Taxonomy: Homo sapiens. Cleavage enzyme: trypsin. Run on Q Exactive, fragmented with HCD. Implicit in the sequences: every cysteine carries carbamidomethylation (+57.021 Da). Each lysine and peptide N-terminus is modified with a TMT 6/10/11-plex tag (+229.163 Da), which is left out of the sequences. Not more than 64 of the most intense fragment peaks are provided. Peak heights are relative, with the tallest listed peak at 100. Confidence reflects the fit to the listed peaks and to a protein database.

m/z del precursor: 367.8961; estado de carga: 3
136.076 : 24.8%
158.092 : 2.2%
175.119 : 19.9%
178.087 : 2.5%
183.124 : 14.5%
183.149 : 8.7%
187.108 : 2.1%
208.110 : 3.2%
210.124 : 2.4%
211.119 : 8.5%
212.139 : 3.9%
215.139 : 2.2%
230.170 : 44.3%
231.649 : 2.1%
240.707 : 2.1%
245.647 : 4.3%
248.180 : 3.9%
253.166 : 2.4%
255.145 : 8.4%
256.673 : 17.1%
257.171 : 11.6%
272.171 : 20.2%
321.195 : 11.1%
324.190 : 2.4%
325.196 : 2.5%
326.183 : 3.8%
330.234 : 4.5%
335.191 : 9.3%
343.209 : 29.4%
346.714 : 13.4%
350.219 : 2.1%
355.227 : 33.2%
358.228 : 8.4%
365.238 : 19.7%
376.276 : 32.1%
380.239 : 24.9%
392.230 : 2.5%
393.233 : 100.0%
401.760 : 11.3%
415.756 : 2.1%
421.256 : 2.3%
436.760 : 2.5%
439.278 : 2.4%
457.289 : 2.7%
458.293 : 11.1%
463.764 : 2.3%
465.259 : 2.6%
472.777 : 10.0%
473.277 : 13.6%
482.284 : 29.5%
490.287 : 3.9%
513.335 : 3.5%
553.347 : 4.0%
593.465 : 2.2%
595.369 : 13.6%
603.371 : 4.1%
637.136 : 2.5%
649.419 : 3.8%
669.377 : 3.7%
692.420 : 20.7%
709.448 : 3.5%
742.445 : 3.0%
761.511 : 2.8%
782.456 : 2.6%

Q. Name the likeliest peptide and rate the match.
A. YPIRAPR (prob. 99%)

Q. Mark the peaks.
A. 136.076 [Y immonium], 158.092 [y1-NH3+], 175.119 [y1+], 230.170 [intact tag], 255.145 [y2-NH3+], 272.171 [y2+], 325.196 [y3-H2O+], 326.183 [y3-NH3+], 343.209 [y3+], 346.714 [y6-NH3++], 355.227 [y6++], 365.238 [a1+], 380.239 [b4++], 393.233 [b1+], 415.756 [b5++], 482.284 [y4-NH3+], 490.287 [b2+], 595.369 [y5-NH3+], 603.371 [b3+], 692.420 [y6-NH3+], 709.448 [y6+], 742.445 [b4-NH3+]